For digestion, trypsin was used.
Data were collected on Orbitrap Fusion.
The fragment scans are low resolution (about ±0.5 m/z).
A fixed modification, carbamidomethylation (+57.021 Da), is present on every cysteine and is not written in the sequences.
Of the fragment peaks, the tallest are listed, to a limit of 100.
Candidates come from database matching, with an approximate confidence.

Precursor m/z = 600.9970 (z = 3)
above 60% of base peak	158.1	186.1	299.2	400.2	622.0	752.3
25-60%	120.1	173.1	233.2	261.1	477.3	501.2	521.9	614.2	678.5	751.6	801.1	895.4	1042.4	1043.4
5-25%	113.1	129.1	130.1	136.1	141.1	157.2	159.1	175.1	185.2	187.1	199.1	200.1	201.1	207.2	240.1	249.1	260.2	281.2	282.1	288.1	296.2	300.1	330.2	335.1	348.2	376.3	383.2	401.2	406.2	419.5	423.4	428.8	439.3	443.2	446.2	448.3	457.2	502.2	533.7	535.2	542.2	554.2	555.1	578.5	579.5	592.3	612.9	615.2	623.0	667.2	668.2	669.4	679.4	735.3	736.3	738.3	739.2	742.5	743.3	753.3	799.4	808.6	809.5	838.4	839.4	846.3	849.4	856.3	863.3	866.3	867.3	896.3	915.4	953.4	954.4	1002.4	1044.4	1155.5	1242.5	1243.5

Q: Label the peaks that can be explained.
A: [(622.0, "y11(2+)"), (752.3, "y13(2+)"), (400.2, "y3"), (158.1, "a2"), (186.1, "b2"), (299.2, "b3"), (678.5, "y12(2+)"), (751.6, "y6"), (895.4, "y8"), (521.9, "y9(2+)"), (120.1, "imm(F)"), (1042.4, "y9"), (501.2, "y4"), (1043.4, "y9 13C"), (614.2, "y5"), (808.6, "y14(2+)"), (896.3, "y8 13C"), (578.5, "y10(2+)"), (175.1, "y1"), (401.2, "y3 13C"), (282.1, "b3-NH3"), (838.4, "y7"), (1242.5, "y11"), (448.3, "y8(2+)"), (502.2, "y4 13C"), (446.2, "b4"), (281.2, "b3-H2O"), (376.3, "y6(2+)"), (615.2, "y5 13C"), (799.4, "y14-H2O(2+)"), (1243.5, "y11 13C"), (157.2, "y1-H2O"), (1155.5, "y10"), (542.2, "b5-NH3"), (839.4, "y7 13C"), (383.2, "y3-NH3")]

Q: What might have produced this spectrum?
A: NAIFLSLFGSHLTPQR
Posterior probability: 0.99
Close rivals: none close

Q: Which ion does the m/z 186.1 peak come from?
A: Ion b2 is the peak at m/z 186.1: the first 2 residues (NA), charge 1+.

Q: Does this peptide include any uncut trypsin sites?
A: No missed cleavages.

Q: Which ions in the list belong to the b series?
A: b2, b3 and b4.